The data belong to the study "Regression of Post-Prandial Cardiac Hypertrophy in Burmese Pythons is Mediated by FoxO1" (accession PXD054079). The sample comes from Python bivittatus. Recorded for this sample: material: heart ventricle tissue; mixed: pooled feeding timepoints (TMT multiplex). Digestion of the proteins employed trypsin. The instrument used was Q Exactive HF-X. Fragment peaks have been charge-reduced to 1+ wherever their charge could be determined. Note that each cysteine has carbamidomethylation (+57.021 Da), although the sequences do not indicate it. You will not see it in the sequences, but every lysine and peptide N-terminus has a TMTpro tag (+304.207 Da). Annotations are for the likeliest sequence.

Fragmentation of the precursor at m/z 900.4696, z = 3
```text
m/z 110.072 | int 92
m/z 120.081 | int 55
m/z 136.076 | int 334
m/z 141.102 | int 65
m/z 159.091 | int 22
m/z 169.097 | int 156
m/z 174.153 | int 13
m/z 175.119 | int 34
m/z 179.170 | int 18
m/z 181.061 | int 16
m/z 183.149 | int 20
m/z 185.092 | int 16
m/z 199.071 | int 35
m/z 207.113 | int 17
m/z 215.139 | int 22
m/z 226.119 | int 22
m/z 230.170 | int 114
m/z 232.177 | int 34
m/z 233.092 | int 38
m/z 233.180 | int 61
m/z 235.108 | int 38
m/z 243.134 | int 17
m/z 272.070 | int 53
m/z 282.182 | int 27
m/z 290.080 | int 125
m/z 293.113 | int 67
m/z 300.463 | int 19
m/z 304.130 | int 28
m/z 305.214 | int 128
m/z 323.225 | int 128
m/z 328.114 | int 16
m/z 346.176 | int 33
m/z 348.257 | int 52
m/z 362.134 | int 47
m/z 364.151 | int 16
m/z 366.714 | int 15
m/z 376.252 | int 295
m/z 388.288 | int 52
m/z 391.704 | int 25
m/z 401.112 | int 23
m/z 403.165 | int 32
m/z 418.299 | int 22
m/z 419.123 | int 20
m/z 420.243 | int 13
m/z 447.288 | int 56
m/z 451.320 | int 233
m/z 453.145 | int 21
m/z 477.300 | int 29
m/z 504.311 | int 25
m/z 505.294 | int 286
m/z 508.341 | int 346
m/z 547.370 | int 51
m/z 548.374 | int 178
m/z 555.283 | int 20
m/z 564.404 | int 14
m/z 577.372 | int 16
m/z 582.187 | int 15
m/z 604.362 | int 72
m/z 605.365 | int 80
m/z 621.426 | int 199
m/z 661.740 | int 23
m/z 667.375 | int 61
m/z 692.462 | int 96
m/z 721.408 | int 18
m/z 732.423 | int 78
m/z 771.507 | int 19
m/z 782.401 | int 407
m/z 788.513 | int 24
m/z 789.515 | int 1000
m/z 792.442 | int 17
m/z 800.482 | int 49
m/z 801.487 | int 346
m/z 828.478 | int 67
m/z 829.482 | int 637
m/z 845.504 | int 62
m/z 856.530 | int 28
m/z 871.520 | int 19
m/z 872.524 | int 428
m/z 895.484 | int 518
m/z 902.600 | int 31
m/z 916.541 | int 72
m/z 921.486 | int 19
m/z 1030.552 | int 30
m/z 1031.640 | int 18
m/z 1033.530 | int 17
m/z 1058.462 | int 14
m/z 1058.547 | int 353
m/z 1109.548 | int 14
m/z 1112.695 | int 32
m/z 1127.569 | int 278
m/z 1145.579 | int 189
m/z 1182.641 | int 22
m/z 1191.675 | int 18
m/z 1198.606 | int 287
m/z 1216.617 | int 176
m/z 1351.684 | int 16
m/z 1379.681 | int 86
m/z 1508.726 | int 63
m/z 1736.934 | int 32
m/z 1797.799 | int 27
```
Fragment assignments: 451.320 [y1 +K], 508.341 [y2 +G], 621.426 [y3 +L], 692.462 [y4 +A], 789.515 [y5 +P], 902.600 [y6 +I], 1031.640 [y7 +E], 1191.675 [y8 +C], 376.252 [b1 +A], 447.288 [b2 +A], 504.311 [b3 +G], 667.375 [b4 +Y], 782.401 [b5 +D], 895.484 [b6 +L], 1058.547 [b7 +Y], 1145.579 [b8 +S], 1216.617 [b9 +A], 1379.681 [b10 +Y], 1508.726 [b11 +E], 1797.799 [b13 +CE], 1127.569 [b8-H2O], 1198.606 [b9-H2O], 348.257 [a1], 1030.552 [a7], 1351.684 [a10], 141.102 [int. PA-CO], 169.097 [int. PA], 207.113 [int. AY-CO], 215.139 [int. EI-CO], 235.108 [int. AY], 243.134 [int. EI], 272.070 [int. EC-H2O], 282.182 [int. IPA], 290.080 [int. EC], 293.113 [int. YE], 364.151 [int. AYE], 401.112 [int. ECE-H2O], 403.165 [int. CEI], 419.123 [int. ECE], 453.145 [int. YEC], 582.187 [int. YECE], 136.076 [immonium Y], 305.214 [cleaved tag]
Call: AAGYDLYSAYECEIPALGK, 99%
Elemental formula: C110[13C]14H189N23[15N]4O37S; Error: +2.2 ppm; Matched intensity: 62%; Cleavages seen: 18 of 18; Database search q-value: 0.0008; Precursor neutral mass: 2698.387 Da